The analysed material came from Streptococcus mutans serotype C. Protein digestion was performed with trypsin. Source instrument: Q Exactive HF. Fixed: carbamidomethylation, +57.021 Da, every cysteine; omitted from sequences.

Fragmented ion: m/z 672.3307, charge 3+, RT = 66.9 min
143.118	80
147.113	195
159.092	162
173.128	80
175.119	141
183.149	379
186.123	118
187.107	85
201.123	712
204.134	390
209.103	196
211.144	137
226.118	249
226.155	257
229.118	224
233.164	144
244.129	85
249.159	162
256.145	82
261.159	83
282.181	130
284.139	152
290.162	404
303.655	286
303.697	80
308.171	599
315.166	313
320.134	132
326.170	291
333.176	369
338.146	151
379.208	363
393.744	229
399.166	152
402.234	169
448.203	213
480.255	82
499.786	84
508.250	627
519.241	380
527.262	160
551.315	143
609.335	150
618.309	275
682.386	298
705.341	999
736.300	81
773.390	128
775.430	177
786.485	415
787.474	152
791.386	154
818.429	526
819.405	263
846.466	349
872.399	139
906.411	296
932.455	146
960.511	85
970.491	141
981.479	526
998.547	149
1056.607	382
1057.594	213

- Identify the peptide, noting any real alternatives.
  GLHAEPWDKYISVADEGK
Probability correct: 0.99

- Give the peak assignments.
  143.12  a(2)
147.11  y(1)
159.09  imm(W)
173.13  int. IS-CO
186.12  y(2)-H2O
187.11  y(2)-NH3
201.12  int. IS
204.13  y(2)
209.10  int. HA
244.13  int. DK
256.15  int. PW-CO
284.14  int. PW
290.16  b(3)-H2O
308.17  b(3)
315.17  y(3)-H2O
320.13  int. HAE-H2O
333.18  y(3)
338.15  int. HAE
379.21  b(4)
399.17  int. PWD
448.20  y(4)
480.26  a(5)
508.25  b(5)
519.24  y(5)
527.26  int. PWDK
618.31  y(6)
705.34  y(7)
791.39  b(7)
818.43  y(8)
906.41  b(8)
970.49  y(17)-H2O 2+
981.48  y(9)
Further peaks fit a co-eluting peptide: VEPKPIDIGDYQFGFHDDVKPIASTGKGPTK (5+), giving b(2) 229.12, b(3) 326.17, y(4) 402.23, b(5) 551.32, y(8) 775.43, y(9) 846.47, y(11) 1056.61